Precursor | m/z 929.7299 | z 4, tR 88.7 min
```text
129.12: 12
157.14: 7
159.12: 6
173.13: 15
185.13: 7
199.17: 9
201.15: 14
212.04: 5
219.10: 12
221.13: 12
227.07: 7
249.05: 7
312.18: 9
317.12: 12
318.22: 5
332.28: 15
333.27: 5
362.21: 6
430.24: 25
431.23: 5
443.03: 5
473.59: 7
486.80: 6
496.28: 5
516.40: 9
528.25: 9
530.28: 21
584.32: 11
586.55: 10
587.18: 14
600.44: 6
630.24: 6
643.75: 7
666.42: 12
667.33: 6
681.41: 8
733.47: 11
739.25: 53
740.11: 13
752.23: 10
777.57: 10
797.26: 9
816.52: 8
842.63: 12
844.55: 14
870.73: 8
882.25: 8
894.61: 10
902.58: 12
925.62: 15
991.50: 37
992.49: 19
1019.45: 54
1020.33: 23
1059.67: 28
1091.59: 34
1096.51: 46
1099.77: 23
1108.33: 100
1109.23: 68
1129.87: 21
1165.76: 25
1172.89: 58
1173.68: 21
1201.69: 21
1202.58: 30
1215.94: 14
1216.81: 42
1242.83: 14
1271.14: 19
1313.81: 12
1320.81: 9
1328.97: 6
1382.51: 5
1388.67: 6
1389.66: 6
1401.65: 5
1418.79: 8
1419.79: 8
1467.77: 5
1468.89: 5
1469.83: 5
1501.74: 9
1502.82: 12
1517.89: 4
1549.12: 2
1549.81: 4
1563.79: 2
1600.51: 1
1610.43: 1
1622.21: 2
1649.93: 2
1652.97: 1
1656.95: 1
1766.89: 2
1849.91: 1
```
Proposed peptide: ISGGDPTGRFAILTDPNSNDGLVTVVKPIDFETNR (prob. 90%)
Mods: none
Elemental formula: C162H259N45O55
Error: +1.4 ppm
Matched intensity: 44%
Species: Mus musculus
Order not shown by the fragments: I1-S2, G3-D5, P6-A11, P16-D20, G21-L22, T24-K27, I29-D30, F31-R35
Fragment matches:
157.14	y1-H2O
173.13	a2
201.15	b2
430.24	b5
431.23	b5 iso1
496.28	y8(2+)
530.28	b11(2+)
587.18	b12(2+)
600.44	a7
643.75	b13(2+)
666.42	y5
739.25	y20(3+)
777.57	y21(3+)
844.55	y15(2+)
894.61	y7
925.62	precursor-H2O(4+)
991.50	y8
992.49	y8 iso1
1059.67	b11 or y19(2+)
1096.51	y30(3+)
1108.33	y20(2+)
1165.76	y21(2+)
1172.89	y33(3+) or b12
1201.69	y10-NH3 or y34(3+)
1418.79	y12
1419.79	y12 iso1
1501.74	b15
1517.89	y13

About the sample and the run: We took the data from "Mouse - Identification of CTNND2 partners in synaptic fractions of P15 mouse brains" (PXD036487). The sample is from Mus musculus. The study seeks binding partners of the synaptic protein CTNND2 (delta-catenin) in developing synapses. Synaptic membrane fractions from postnatal day 15 mouse brains were immunoprecipitated with an anti-CTNND2 antibody or control rabbit IgG, and the bound proteins were identified by LC-MS/MS. Brain subcellular fractionation gave CHAPS-solubilised synaptic membranes; co-IP used anti-CTNND2 or IgG cross-linked to protein G magnetic beads; on-bead trypsin/LysC digestion; C18 StageTip desalting; LC-MS/MS on an Orbitrap Fusion. Sample conditions: strain: Swiss; material: brain synaptic membrane fraction; time: postnatal day 15. Digestion: trypsin. Measured on Orbitrap Fusion (HCD). Low-resolution MS/MS; allow 0.5 m/z on fragment masses.